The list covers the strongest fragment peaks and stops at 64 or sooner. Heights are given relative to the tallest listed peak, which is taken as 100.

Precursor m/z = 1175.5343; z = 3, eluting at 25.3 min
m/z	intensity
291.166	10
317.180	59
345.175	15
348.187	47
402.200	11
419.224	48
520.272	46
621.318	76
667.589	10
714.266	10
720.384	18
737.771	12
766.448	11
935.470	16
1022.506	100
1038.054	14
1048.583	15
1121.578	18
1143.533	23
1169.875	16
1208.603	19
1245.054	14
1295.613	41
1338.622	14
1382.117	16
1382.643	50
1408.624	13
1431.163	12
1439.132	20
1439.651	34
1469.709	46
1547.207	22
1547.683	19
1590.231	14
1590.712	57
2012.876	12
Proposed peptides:
1. SSGISSQNSSTSDGDRSVSSQSSSSVSSQVTTAGSGK with an M+1 precursor [80%]
2. SSGISSQN[Deamidated]SSTSDGDRSVSSQSSSSVSSQVTTAGSGK [5%]
Protein match: CDKN2A-interacting protein (CDKN2AIP, Q9NXV6)
Protein positions: 193-229
Protein's organism: Homo sapiens
Precursor neutral mass: 3523.581 Da (M+1 peak)
Annotation, taking the likeliest candidate: 1022.506 = y11, 621.318 = y7, 317.180 = a4, 419.224 = y5, 348.187 = y4, 520.272 = y6, 1469.709 = y16, 1143.533 = y24++, 1439.132 = y30++, 1208.603 = y13, 1121.578 = y12, 720.384 = y8, 935.470 = y10, 1382.117 = y29++, 345.175 = b4, 1338.622 = y28++, 1590.231 = y33++, 402.200 = y5-NH3, 291.166 = y3

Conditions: The biological source of the sample is Homo sapiens. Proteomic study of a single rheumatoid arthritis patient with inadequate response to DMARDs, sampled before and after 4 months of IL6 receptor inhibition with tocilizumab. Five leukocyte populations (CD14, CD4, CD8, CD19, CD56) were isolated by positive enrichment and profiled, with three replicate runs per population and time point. The proteins were cleaved with trypsin. Precursor fragmentation: HCD.